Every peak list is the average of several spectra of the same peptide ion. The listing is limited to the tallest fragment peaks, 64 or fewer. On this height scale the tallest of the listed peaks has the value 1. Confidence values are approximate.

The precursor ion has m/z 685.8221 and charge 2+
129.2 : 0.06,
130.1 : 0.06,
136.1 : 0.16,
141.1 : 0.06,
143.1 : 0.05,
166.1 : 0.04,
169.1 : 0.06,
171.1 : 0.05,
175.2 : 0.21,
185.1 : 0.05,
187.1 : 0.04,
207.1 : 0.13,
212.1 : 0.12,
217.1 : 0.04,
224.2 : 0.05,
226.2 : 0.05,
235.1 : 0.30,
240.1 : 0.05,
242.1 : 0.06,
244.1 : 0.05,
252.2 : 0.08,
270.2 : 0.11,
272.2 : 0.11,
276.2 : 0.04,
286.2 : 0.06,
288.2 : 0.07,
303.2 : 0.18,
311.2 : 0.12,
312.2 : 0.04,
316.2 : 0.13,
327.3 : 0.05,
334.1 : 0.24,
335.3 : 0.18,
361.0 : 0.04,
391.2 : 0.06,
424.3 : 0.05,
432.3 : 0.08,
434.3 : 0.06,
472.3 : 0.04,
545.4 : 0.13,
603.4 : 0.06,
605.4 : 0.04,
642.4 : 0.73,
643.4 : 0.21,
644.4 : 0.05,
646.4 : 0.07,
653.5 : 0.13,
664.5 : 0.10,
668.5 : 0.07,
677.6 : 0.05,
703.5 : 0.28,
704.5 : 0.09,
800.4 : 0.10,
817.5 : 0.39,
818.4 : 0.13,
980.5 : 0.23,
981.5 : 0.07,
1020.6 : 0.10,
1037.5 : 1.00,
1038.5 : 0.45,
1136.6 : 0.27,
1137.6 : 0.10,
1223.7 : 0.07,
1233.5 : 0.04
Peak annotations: 136.1: imm(Y), 175.2: y1, 207.1: a2, 217.1: b2-H2O, 235.1: b2, 286.2: y2-NH3, 303.2: y2, 316.2: b3-H2O, 334.1: b3, 391.2: b4, 432.3: y3, 545.4: y4, 646.4: y5, 668.5: b6, 703.5: y6, 704.5: y6+i, 800.4: y7-NH3, 817.5: y7, 818.4: y7+i, 980.5: y8, 981.5: y8+i, 1020.6: y9-NH3, 1037.5: y9, 1038.5: y9+i, 1136.6: y10, 1137.6: y10+i, 1223.7: y11
Peptide: M[Oxidation]SVGYNGTLEQR (99%)
Mods: oxidation on M1
Chemical formula: C56H91N17O21S
Bonds covered: 11 of 11

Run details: The sample was taken from Zea mays. Ion dissociation was performed by HCD. MS2 resolution: low (0.5 m/z tolerance).